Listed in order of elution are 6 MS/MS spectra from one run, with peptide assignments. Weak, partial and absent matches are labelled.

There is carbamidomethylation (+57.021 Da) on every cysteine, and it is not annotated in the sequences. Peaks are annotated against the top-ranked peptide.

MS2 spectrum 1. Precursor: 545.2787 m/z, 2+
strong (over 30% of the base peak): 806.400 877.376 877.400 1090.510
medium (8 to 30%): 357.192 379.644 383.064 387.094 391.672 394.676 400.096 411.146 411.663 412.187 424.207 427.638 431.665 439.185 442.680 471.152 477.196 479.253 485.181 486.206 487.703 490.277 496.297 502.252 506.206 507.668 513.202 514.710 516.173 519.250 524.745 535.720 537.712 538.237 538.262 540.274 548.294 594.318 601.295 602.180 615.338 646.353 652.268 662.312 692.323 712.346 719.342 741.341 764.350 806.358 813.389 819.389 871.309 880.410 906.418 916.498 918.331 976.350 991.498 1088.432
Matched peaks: y6 662.312; y7 +G 719.342; y8 +S 806.358; y9 +A 877.400; y8-H2O^2 394.676
Sequence: VIASGDVEGSR
Posterior probability: 90%
Alternative assignments: none found

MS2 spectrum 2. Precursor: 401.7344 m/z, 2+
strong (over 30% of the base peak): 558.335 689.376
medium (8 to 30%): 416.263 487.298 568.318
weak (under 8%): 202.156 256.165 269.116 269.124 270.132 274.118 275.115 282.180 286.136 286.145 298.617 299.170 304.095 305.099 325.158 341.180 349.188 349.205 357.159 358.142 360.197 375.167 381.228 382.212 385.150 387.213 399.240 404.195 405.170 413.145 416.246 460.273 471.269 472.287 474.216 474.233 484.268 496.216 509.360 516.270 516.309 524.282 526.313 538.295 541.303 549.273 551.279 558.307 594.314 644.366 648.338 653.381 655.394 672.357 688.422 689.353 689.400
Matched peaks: y3 +LQR 416.263; y4 +A 487.298; y5 +A 558.335; y6 +M 689.376; internal-AAL 256.165
Sequence: LMAALQR
Posterior probability: 99%
Alternative assignments: none found

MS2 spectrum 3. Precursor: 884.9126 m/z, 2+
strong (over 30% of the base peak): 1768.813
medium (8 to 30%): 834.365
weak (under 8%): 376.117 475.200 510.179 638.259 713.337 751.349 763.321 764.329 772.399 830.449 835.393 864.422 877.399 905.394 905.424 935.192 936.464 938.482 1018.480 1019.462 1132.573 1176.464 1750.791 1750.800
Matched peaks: y6 763.321; y7 +A 834.365; y8 +A 905.394; y9 +L 1018.480; b4 475.200; b5 +Y 638.259; b6 +L 751.349; b7 +L 864.422; parent 1768.813
Sequence: CKDAYLLAASEQDER
Posterior probability: 90%
Alternative assignments: none found

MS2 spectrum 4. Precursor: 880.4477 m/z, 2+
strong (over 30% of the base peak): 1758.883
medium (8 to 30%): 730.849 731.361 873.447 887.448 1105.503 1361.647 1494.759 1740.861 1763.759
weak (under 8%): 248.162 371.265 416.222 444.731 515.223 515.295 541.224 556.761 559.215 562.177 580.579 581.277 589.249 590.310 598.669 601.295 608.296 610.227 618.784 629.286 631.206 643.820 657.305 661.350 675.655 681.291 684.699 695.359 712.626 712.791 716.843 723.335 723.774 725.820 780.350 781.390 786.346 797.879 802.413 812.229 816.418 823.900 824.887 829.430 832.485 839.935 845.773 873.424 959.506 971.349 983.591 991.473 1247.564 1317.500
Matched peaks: y2 +TK 248.162; y5 +QDV 590.310; y6 +A 661.350; y8 +PE 887.448; y10 +M(ox)A 1105.503; y12 +QQ 1361.647; y13^2 +V 730.849; y15^2 +SV 823.900; b7 802.413; b8 +A 873.447; y11-H2O^2 608.296; internal-PEAQD 541.224
Sequence: LSVVQQM(ox)APEAQDVTK
Posterior probability: 99%
Alternative assignments: none found

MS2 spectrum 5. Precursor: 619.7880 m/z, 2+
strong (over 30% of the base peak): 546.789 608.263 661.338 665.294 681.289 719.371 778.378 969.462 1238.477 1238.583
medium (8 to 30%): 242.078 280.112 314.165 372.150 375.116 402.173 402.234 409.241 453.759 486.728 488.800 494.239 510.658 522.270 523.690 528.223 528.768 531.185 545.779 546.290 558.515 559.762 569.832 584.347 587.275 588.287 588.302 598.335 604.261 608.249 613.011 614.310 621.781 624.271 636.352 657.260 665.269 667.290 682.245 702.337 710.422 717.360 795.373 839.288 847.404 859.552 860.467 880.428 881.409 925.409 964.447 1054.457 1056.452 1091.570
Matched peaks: y6 608.263; y7 +G 665.294; y8 +L 778.378; y9 +M(ox) 925.409; y10 +E 1054.457; b3 +AIE 314.165; parent 1238.583
Sequence: AIEM(ox)LGGEMGSK
Posterior probability: 90%
Alternative assignments: none found

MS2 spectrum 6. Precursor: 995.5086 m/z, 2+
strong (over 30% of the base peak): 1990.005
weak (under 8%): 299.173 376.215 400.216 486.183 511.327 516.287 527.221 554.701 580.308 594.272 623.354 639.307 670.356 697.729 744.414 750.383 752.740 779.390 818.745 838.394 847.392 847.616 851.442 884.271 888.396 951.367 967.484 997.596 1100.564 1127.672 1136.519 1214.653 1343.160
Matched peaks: y5 516.287; y12 1214.653; b6 639.307; b8 +HA 847.392; b11-H2O 1100.564; parent 1990.005
Sequence: (pyro)-QTQGQLHALSAELNAAQAR
Posterior probability: 60%
Alternative assignments: none found

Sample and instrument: Sample organism: Caulobacter vibrioides NA1000. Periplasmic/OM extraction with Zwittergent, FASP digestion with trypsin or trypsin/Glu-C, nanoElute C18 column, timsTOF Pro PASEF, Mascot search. Experimental condition: strain: NA1000; medium: PYE. Protein digestion was performed with trypsin. Instrument of acquisition: timsTOF Pro.